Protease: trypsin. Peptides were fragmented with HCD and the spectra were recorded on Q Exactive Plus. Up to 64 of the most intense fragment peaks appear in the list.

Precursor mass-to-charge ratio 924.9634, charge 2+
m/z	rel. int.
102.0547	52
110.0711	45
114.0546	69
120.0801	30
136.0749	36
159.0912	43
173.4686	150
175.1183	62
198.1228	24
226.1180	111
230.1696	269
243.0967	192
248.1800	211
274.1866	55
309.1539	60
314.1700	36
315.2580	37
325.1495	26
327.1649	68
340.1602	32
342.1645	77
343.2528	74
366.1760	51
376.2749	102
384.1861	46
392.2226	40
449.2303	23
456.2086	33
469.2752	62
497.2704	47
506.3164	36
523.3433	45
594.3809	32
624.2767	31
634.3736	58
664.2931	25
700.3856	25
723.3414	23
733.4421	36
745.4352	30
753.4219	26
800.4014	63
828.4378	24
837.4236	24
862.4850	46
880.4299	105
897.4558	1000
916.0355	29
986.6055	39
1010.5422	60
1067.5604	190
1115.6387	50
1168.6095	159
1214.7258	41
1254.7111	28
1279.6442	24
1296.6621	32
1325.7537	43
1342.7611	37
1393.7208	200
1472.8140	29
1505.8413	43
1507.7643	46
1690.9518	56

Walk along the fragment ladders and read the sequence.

At charge 2+, a precursor m/z of 924.9634 gives a neutral mass of 1847.912 Da.

Stepping through the y ions from the C-terminus, beginning from water plus a proton (19.018):
y1 175.1183: +156.1005 = R
y2 274.1866: +99.0683 = V
y? 800.4014: +526.2148 = an unassigned stretch
y? 897.4558: +97.0544 = P
y? 1010.5422: +113.0864 = L/I
y? 1067.5604: +57.0182 = G
y? 1168.6095: +101.0491 = T
y? 1296.6621: +128.0526 = Q
y? 1393.7208: +97.0587 = P
y? 1507.7643: +114.0435 = N
Whole peptide (MH+) minus the last y ion: 341.16 = an unassigned stretch

b series | from N-terminus | start H+ (1.007):
b1 114.0546: +113.0473 = A with the terminal +42.01
b2 243.0967: +129.0421 = E
b3 342.1645: +99.0678 = V
b4 456.2086: +114.0441 = N

From these steps alone: [Acetyl]-AEVNPQTGLP<gap 526.2148>VR. Mass does not tell L from I, so L stands for either.

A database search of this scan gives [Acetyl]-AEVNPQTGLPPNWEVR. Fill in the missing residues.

526.2148: PNWE, 526.218 by calculation
Total: 1847.917 Da calculated, 1847.912 Da from the precursor.

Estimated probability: 0.99
Fragment assignments:
| m/z | ion |
|---|---|
| 175.1183 | y1 |
| 274.1866 | y2 |
| 800.4014 | y6 |
| 897.4558 | y7 |
| 1010.5422 | y8 |
| 1067.5604 | y9 |
| 1168.6095 | y10 |
| 1296.6621 | y11 |
| 1393.7208 | y12 |
| 1507.7643 | y13 |
| 114.0546 | b1 |
| 243.0967 | b2 |
| 342.1645 | b3 |
| 456.2086 | b4 |
| 880.4299 | y7-NH3 |
| 1279.6442 | y11-NH3 |
| 664.2931 | b6-NH3 |
| 314.1700 | a3 |
| 198.1228 | internal PQ-CO |
| 226.1180 | internal PQ |
| 309.1539 | internal PPN |
| 327.1649 | internal PQT |
| 340.1602 | internal NPQ |
| 384.1861 | internal PQTG |
| 497.2704 | internal PQTGL |
| 624.2767 | internal PPNWE |
| 723.3414 | internal PPNWEV |
| 102.0547 | imm(E) |
| 159.0912 | imm(W) |